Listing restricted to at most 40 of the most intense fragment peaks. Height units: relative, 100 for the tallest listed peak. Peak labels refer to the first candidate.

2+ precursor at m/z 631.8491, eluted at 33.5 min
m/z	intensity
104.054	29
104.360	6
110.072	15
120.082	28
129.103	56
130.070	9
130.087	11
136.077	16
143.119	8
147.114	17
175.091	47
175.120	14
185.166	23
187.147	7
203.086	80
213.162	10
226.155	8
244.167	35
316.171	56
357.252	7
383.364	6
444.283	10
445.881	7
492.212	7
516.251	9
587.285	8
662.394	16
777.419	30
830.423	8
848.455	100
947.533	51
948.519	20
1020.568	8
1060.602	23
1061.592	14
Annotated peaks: 147.114 y1 +K | 244.167 y2 +P | 357.252 y3 +L | 444.283 y4 +S | 662.394 y6 +FA | 777.419 y7 +D | 848.455 y8 +A | 947.533 y9 +V | 1060.602 y10 +L | 203.086 b2 +MA | 316.171 b3 +L | 129.103 y1-H2O | 130.087 y1-NH3 | 226.155 y2-H2O | 175.091 a2 | 185.166 int. LV-CO | 213.162 int. LV | 104.054 immonium M | 120.082 immonium F
Matches:
- MALVADFASLPK, 0.99
Mods: none
Matched intensity: 80%
Bonds covered: 9 of 11
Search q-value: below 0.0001
From protein: CO dehydrogenase flavoprotein-like, FAD-binding, subdomain 2 (DEACI_0106, A0A8S0VVH4)
Species: Acididesulfobacillus acetoxydans
Measured neutral mass: 1261.684 Da
Residues whose order the peaks leave open: M1-A2, F7-A8

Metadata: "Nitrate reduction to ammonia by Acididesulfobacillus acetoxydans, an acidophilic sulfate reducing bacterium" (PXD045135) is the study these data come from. Organism: Acididesulfobacillus acetoxydans. Conditions of this sample: strain: DSM 29876; material: cells; medium: anoxic basal medium with glycerol and yeast extract; time: mid-exponential phase; treatment: nitrate as electron acceptor (20 mM nitrate). Proteins were subjected to digestion with trypsin. Instrument: Orbitrap Exploris 480, HCD.